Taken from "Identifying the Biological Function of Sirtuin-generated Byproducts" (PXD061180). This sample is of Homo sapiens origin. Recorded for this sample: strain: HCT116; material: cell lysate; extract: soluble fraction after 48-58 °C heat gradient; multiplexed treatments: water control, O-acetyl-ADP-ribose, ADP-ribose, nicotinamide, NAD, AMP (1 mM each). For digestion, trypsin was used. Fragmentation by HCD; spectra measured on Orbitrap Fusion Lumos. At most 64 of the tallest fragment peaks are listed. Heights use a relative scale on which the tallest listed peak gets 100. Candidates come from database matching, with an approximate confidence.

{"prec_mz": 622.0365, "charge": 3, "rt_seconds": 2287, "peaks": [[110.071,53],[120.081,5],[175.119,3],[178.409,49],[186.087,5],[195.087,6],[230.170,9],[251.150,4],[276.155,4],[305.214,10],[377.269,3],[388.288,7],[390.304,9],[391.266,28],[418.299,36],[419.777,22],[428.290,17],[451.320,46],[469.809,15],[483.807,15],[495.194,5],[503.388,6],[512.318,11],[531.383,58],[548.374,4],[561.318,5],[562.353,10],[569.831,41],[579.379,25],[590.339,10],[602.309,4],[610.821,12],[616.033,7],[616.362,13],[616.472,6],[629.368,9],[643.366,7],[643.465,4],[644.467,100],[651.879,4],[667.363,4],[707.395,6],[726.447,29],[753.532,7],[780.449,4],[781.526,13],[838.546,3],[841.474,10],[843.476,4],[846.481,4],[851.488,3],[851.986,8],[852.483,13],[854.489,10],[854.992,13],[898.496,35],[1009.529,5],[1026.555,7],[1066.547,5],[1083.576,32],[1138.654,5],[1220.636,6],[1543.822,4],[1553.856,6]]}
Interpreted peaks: 110.071 = imm H; 120.081 = imm F; 186.087 = internal-GQ; 195.087 = internal-HG; 251.150 = internal-LH; 305.214 = intact tag; 390.304 = a1+; 391.266 = b4++; 418.299 = b1+; 419.777 = b5++; 451.320 = y1+; 483.807 = b6++; 503.388 = a2+; 512.318 = b7++; 531.383 = b2+; 561.318 = b8-NH3++; 562.353 = y2-NH3+; 569.831 = b8++; 579.379 = y2+; 602.309 = y8-NH3++; 610.821 = y8++; 616.033 = precursor-H2O+++; 616.362 = precursor-NH3+++; 616.472 = a3+; 643.366 = b9++; 644.467 = b3+; 667.363 = y9++; 707.395 = b10++; 726.447 = y3+; 753.532 = a4+; 781.526 = b4+; 838.546 = b5+; 841.474 = y4+; 898.496 = y5+; 1009.529 = y6-NH3+; 1026.555 = y6+; 1066.547 = y7-NH3+; 1083.576 = y7+; 1138.654 = b8+; 1220.636 = y8+
Candidates, best first:
* [+304.2071]-LILHGQGDFQK[+304.2071]: 99%
Mods: a TMTpro tag on the N-terminus and a TMTpro tag on K11; Calculated mass: 1863.0864 Da; Error: +0.7 ppm; From protein: Alpha-protein kinase 1 (ALPK1, Q96QP1); Organism: Homo sapiens; Precursor neutral mass: 1863.088 Da; Order taken from the database: none